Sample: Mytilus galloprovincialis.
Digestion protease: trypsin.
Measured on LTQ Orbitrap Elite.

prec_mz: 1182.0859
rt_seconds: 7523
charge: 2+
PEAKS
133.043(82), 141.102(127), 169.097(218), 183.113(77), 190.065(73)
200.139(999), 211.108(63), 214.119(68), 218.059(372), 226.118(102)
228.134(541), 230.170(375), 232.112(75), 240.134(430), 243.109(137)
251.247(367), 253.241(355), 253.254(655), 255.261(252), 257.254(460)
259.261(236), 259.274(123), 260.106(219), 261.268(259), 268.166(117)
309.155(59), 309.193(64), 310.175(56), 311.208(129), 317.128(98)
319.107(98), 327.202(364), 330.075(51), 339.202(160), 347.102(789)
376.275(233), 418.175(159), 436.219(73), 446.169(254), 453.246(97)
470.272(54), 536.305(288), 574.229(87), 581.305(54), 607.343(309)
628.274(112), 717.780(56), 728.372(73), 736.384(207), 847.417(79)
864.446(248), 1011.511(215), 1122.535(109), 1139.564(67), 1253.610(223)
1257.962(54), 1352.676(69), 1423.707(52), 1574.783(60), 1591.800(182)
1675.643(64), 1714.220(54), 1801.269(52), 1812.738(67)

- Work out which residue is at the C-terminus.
  K, lysine.

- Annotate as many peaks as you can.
  200.139 (a2), 347.102 (internal C[Carbamidomethyl]GE), 228.134 (b2), 240.134 (internal PAA), 230.170 (intact tag), 327.202 (b3), 607.343 (y3), 536.305 (y2), 446.169 (internal VC[Carbamidomethyl]GE), 864.446 (y5), 376.275 (y1), 1253.610 (y8), 736.384 (y4), 1591.800 (y12), 339.202 (internal VPAA), 268.166 (internal VPA), 1122.535 (y7-17), 317.128 (internal VC[Carbamidomethyl]G), 453.246 (internal PAAVN), 133.043 (immonium C(cam)), 847.417 (y5-17), 1139.564 (y7), 309.193 (b3-18), 211.108 (b2-17), 1574.783 (y12-17), 310.175 (b3-17), 581.305 (internal PAAVNQ), 1423.707 (y10)

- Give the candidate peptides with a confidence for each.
  1. NLVC[Carbamidomethyl]GEVPAAVNQFQEAC[Carbamidomethyl]K[TMT6plex] - 99%

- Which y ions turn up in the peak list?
  y1, y2, y3, y4, y5, y7, y8, y10 and y12.

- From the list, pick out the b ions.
  b2 and b3.